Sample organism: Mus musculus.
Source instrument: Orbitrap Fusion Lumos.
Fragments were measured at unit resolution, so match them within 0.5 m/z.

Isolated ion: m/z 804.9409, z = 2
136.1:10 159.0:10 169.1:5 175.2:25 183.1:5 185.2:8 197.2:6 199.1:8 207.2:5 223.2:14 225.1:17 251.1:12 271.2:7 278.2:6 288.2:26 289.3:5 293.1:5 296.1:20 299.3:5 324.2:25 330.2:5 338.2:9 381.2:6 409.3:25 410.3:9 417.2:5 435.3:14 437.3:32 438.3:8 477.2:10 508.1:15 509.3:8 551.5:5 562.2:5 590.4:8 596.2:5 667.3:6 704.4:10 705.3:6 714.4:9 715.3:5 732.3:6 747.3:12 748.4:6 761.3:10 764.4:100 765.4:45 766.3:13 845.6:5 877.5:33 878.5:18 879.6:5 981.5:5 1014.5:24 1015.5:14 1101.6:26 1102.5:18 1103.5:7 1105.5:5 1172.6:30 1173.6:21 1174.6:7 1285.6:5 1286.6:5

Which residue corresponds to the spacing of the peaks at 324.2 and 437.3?
The spacing of 113.1 matches leucine or isoleucine (L/I), whose residue mass is 113.1.

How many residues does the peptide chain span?
14 residues long.

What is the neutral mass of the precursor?
1607.867 Da, the result of (m/z minus 1.00728) times 2.

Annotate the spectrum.
y1 175.2, y2 288.2, y3 417.2, y5 667.3, y6 764.4, y7 877.5, y8 1014.5, y9 1101.6, y9 2+ 551.5, y10 1172.6, y11 1285.6, b3 324.2, b4 437.3, b7 732.3, b8 845.6, y2-NH3 271.2, y4-H2O 562.2, y6-NH3 747.3, b7-H2O 714.4, a2 183.1, a3 296.1, a4 409.3, a7 704.4, imm Y 136.1, b4 13C 438.3, y6-NH3 13C 748.4, y6 13C 765.4, y7 13C 878.5, y8 13C 1015.5, y9 13C 1102.5, y10 13C 1173.6

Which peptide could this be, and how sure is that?
- (-17.03)-QVLIASHLPSYELR 98%

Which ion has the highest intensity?
The ion observed at m/z 764.4 is y6. It represents the last 6 residues (PSYELR), charge 1+.

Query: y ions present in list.
y1, y2, y3, y5, y6, y7, y8, y9, y10 and y11.